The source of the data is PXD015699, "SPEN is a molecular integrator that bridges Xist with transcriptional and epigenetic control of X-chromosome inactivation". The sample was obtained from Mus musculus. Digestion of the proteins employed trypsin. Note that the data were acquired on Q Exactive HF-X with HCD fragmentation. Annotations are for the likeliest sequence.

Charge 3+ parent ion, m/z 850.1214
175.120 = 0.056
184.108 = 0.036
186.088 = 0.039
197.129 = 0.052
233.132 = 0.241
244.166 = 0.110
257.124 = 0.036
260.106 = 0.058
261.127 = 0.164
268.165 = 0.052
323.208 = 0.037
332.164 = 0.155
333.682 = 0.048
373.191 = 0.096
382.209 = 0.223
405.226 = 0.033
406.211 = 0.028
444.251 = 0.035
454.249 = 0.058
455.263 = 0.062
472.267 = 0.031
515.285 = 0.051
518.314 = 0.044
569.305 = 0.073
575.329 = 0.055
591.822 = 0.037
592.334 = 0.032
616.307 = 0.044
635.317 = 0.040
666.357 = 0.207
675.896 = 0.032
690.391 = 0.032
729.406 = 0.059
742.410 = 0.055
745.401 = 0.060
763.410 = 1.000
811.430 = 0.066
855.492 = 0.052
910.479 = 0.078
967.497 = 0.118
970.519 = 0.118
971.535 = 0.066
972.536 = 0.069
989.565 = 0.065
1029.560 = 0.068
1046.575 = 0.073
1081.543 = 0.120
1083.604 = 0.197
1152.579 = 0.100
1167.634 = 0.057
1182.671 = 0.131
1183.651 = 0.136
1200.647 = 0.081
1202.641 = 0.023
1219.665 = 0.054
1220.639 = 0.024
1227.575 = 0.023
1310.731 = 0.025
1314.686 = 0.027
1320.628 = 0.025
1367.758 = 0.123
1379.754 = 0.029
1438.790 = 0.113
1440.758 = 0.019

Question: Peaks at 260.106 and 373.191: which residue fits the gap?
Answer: The two peaks differ by 113.085; this matches leucine or isoleucine (L/I), residue mass 113.084.

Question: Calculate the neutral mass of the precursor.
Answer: 2547.342 Da [(m/z − 1.00728) × 3].

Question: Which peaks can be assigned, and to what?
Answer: y2 = 244.166 | y5 = 455.263 | y8 = 666.357 | y8++ = 333.682 | y9 = 763.410 | y9++ = 382.209 | y10 = 910.479 | y11 = 967.497 | y12 = 1081.543 | y13 = 1152.579 | b2 = 260.106 | b3 = 373.191 | b9 = 989.565 | b10 = 1046.575 | b12 = 1200.647 | b4-H2O = 454.249 | b9-NH3 = 972.536 | b10-NH3 = 1029.560 | b10-NH3++ = 515.285 | b12-H2O++ = 591.822 | b14-NH3 = 1379.754 | b17-NH3++ = 811.430 | internal-AN = 186.088 | internal-VP = 197.129 | internal-LGP = 268.165 | internal-PHGL = 405.226 | internal-PPGGP = 406.211 | internal-PHGLLG = 575.329

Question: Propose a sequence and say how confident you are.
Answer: QMLVPHGLLGPGPVANGFPPGGPGGPK (near certain)

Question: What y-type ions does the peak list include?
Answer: y2, y5, y8, y9, y10, y11, y12 and y13.

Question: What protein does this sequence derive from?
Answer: Serine/threonine-protein phosphatase 1 regulatory subunit 10 (Ppp1r10, Q80W00), residues 612 to 638.

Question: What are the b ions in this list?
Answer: b2, b3, b9, b10 and b12.

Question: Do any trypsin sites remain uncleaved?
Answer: It has none.